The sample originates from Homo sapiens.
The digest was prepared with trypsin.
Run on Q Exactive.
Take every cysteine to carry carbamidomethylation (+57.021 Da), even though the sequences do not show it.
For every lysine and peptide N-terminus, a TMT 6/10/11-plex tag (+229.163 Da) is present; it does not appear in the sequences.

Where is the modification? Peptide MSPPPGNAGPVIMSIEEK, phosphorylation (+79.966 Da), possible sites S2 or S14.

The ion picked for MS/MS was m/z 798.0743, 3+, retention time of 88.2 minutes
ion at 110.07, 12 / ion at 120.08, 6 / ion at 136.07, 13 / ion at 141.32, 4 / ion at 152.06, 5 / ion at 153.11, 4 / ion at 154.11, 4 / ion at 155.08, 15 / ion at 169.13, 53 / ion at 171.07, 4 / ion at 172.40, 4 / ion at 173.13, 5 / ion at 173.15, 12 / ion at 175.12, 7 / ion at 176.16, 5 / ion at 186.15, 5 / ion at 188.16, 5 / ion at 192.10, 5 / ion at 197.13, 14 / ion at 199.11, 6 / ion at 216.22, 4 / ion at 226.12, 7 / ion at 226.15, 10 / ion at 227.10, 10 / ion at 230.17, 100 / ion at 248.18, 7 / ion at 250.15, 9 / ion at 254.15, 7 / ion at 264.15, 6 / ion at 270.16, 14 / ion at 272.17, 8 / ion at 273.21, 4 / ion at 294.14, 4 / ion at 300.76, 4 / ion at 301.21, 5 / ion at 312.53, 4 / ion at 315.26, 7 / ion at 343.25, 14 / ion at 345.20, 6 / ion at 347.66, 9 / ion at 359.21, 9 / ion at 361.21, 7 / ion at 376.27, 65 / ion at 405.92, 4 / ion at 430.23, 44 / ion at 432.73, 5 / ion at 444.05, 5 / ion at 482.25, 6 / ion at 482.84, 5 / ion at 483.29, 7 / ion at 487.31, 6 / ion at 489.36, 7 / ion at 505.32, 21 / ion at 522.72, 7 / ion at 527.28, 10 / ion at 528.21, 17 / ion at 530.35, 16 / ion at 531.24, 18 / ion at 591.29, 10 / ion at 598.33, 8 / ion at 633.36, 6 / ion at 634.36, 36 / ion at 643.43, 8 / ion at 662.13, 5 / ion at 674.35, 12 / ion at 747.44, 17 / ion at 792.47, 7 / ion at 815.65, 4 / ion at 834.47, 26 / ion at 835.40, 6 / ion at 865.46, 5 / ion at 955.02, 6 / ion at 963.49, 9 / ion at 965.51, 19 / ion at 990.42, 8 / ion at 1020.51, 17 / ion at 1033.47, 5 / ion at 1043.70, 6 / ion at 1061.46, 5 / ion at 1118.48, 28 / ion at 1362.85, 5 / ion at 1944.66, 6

ion(s): y5 at 834.47, y6 at 965.51 and b9 at 1118.48 | fits: S2 | does not fit: S14. The modified residue is S2: MS(+79.97)PPPGNAGPVIMSIEEK.

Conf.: 0.99
Annotation: 376.27 y1; 505.32 y2; 634.36 y3; 747.44 y4; 834.47 y5; 965.51 y6; 361.21 b1; 528.21 b2; 990.42 b7; 1061.46 b8; 1118.48 b9; 487.31 y2-H2O; 430.23 b2-H3PO4; 527.28 b3-H3PO4; 963.49 b8-H3PO4; 1020.51 b9-H3PO4; 1033.47 a8; 226.12 internal-AGP; 254.15 internal-GPV; 230.17 intact tag